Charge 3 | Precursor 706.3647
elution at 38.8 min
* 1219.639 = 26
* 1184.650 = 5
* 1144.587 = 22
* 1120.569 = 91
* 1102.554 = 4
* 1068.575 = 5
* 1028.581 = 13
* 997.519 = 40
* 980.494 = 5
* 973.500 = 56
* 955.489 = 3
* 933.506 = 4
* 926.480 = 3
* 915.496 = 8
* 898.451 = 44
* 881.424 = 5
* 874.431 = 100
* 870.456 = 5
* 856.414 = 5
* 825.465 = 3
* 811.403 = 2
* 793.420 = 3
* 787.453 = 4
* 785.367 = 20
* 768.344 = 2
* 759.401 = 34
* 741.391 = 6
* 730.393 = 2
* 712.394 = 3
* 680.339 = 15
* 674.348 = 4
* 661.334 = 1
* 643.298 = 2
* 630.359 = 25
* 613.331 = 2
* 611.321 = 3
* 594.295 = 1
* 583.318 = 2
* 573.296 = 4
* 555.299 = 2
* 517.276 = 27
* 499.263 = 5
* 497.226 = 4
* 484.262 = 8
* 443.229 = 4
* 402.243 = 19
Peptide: AKENAPC[Propionamide]IVFVDEIDAVGR
Probability: 90%
Other contenders: none in contention
Calculated mass: 2116.0623 Da
Intensity explained: 83%
Measured neutral mass: 2116.072 Da
Assigned peaks:
  517.276 y5
  630.359 y6
  759.401 y7
  874.431 y8
  973.500 y9
  1120.569 y10
  1219.639 y11
  443.229 b4
  611.321 b6
  785.367 b7
  898.451 b8
  997.519 b9
  499.263 b9^2
  1144.587 b10
  613.331 y6-NH3
  741.391 y7-H2O
  856.414 y8-H2O
  955.489 y9-H2O
  1102.554 y10-H2O
  594.295 b6-NH3
  768.344 b7-NH3
  881.424 b8-NH3
  980.494 b9-NH3
  870.456 a8
  484.262 PC[Propionamide]IV internal

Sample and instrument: organism=Arabidopsis thaliana. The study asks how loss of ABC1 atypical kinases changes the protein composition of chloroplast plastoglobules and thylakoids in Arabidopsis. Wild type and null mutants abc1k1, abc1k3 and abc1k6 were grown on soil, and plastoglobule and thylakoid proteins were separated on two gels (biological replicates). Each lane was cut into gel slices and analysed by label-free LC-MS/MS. Conditions of this sample: strain: Col-0; time: 2.5 weeks growth; medium: soil, 16 hour photoperiod. Proteins were cut into peptides with trypsin. Instrument used: Q Exactive.